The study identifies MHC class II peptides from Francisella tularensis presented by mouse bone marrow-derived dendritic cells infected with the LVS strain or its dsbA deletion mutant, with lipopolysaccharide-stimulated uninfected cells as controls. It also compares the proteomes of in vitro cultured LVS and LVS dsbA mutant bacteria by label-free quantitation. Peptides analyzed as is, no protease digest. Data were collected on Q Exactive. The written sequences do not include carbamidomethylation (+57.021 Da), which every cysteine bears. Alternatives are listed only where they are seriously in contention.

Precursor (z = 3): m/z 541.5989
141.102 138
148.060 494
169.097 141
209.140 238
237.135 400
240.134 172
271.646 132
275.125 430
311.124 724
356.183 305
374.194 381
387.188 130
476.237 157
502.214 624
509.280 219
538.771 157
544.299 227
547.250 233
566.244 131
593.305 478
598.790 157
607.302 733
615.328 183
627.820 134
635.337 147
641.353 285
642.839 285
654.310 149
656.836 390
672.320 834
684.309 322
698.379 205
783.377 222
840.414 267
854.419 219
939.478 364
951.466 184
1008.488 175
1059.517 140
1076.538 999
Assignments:
| m/z | ion |
|---|---|
| 1076.538 | b10 |
| 672.320 | b6 |
| 607.302 | b11²⁺ |
| 311.124 | y2 |
| 502.214 | b4 |
| 148.060 | y1 |
| 275.125 | int HH |
| 237.135 | int VH |
| 656.836 | b12²⁺ |
| 374.194 | int VHH |
| 939.478 | b9 |
| 684.309 | y5 |
| 641.353 | int PAVHHV |
| 840.414 | b8 |
| 209.140 | int VH-CO |
| 547.250 | y4 |
| 783.377 | y6 |
| 854.419 | y7 |
| 951.466 | y8 |
| 1008.488 | y9 |
| 240.134 | b2-H2O |
| 476.237 | y8²⁺ |
| 538.771 | b10²⁺ |
| 598.790 | b11-NH3²⁺ |
| 654.310 | b6-H2O |
| 169.097 | int PA |
| 1059.517 | b10-NH3 |
| 141.102 | int PA-CO |
| 387.188 | b3 |
Best candidate: KEEDLGPAVHHVYE
Estimated confidence: 99%
Alternative assignments: none
Calculated mass: 1621.7736 Da; Error: +0.8 ppm; Share of listed intensity explained: 80%; Protein's organism: Mus musculus; Measured neutral mass: 1621.775 Da; Residues whose order the peaks leave open: K1-E3